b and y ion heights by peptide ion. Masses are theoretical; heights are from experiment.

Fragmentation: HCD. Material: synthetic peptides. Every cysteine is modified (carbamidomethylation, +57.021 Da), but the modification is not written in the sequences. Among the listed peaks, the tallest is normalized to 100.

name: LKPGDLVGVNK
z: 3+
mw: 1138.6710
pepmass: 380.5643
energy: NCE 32
131.081  7 (y2++)
147.113  37 (y1)
180.616  2 (y3++)
242.186  11 (b2)
256.147  8 (b5++)
258.661  4 (y5++)
261.156  32 (y2)
312.689  2 (b6++)
360.224  6 (y3)
390.734  1 (b8++)
401.227  1 (y8++)
417.246  100 (y4)
449.753  11 (y9++)
511.287  21 (b5)
513.801  6 (y10++)
516.314  25 (y5)
624.372  22 (b6)
629.398  2 (y6)
723.440  1 (b7)
744.425  2 (y7)
801.446  2 (y8)

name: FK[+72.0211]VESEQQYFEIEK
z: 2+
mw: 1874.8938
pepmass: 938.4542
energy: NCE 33
147.113  12 (y1)
276.155  13 (y2)
348.192  100 (b2)
389.239  12 (y3)
447.260  22 (b3)
518.282  14 (y4)
576.303  5 (b4)
665.350  18 (y5)
828.414  14 (y6)
956.472  7 (y7)
1048.495  2 (b8)
1084.531  6 (y8)
1213.573  7 (y9)
1300.606  14 (y10)
1429.648  21 (y11)
1528.717  24 (y12)

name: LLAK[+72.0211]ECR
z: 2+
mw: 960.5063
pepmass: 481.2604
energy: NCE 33
175.119  34 (y1)
227.175  100 (b2)
298.213  7 (b3)
498.329  1 (b4)

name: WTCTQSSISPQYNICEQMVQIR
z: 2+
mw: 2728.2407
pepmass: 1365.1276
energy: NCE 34
175.119  30 (y1)
288.134  14 (b2)
288.203  16 (y2)
416.262  40 (y3)
515.330  22 (y4)
646.370  28 (y5)
774.429  26 (y6)
903.472  12 (y7)
1063.502  44 (y8)
1176.586  22 (y9)
1290.629  21 (y10)
1453.693  20 (y11)
1678.804  100 (y13)
1765.836  59 (y14)

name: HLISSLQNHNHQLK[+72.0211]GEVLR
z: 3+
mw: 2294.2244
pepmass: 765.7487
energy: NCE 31
175.119  90 (y1)
251.150  100 (b2)
287.171  4 (y5++)
288.203  14 (y2)
364.234  17 (b3)
387.271  9 (y3)
451.266  2 (b4)
507.801  6 (y8++)
516.314  1 (y4)
538.298  2 (b5)
573.336  34 (y5)
576.330  2 (y9++)
641.326  1 (b11++)
758.903  4 (y12++)
773.452  5 (y6)
779.441  1 (b7)
822.932  2 (y13++)
879.474  3 (y14++)
886.536  8 (y7)
890.466  5 (b15++)
922.990  4 (y15++)
966.506  10 (y16++)
1004.522  3 (b17++)
1014.594  11 (y8)
1023.048  59 (y17++)
1061.064  2 (b18++)
1079.590  27 (y18++)
1151.653  9 (y9)
1402.755  3 (y11)
1516.798  6 (y12)
1644.856  2 (y13)